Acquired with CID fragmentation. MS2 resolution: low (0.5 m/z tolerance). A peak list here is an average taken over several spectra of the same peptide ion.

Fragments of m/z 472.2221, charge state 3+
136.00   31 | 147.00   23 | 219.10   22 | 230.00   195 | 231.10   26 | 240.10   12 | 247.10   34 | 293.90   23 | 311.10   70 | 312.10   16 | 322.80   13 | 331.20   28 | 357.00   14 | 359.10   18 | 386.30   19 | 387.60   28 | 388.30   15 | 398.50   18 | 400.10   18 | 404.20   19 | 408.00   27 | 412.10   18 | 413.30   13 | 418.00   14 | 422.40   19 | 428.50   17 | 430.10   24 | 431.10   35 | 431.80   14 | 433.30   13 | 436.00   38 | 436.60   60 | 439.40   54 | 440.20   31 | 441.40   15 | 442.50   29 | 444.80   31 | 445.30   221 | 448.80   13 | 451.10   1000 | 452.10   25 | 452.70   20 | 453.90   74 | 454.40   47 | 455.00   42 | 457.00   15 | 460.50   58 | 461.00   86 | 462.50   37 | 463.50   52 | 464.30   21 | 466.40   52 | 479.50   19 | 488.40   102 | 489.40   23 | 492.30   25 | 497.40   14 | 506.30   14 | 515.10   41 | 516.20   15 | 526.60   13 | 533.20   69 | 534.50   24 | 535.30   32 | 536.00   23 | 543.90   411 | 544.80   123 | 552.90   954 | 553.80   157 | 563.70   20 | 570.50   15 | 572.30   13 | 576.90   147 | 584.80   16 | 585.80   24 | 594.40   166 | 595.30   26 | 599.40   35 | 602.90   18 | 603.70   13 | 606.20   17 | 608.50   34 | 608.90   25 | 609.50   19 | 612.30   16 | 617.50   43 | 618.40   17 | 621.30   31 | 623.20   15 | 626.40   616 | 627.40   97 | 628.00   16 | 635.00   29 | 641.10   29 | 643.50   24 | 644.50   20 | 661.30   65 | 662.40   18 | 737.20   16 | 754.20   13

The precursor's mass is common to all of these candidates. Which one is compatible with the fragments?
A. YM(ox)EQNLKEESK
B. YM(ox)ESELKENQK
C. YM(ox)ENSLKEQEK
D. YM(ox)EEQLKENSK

Answer: C (YM(ox)ENSLKEQEK). Matched fragment ions of the b and y series: 11 for A, 10 for B, 19 for C and 8 for D.

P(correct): 99%
Peak labels: 552.90 y(9) 2+, 626.40 y(10) 2+, 543.90 y(9)-H2O 2+, 488.40 y(8) 2+, 311.10 b(2), 533.20 y(4), 661.30 y(5), 641.10 b(5), 147.00 y(1), 662.40 y(5) iso1